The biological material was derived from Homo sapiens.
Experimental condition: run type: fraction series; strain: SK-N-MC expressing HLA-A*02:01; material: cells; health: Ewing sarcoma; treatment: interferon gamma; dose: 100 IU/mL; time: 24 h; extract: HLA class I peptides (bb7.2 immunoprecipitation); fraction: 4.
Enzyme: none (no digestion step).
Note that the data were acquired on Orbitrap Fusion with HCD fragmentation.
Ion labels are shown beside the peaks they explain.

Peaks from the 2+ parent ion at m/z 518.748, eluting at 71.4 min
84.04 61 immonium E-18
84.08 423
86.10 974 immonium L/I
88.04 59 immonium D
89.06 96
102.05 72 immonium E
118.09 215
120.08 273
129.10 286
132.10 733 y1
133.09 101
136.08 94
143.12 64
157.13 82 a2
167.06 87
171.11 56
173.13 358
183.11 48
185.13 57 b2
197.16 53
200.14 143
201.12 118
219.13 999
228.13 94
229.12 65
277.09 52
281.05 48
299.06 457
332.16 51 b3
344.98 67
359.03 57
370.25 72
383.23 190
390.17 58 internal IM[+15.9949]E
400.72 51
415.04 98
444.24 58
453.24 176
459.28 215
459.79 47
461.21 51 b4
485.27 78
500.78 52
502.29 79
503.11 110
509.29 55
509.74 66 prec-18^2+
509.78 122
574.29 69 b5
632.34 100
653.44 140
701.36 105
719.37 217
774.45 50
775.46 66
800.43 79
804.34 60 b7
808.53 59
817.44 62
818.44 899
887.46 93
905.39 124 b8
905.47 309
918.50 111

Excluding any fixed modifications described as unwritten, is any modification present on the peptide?
Yes, the peptide bears oxidation on M3.

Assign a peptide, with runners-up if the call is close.
AIM[+15.9949]ELDDTL
Estimated confidence: confident, 99%
Likely co-fragmented peptide: KQLDFSVSI (2+), giving y2 219.13, b3 370.25, b4 485.27, b5 632.34, b6 719.37, b7 818.44, b8 905.47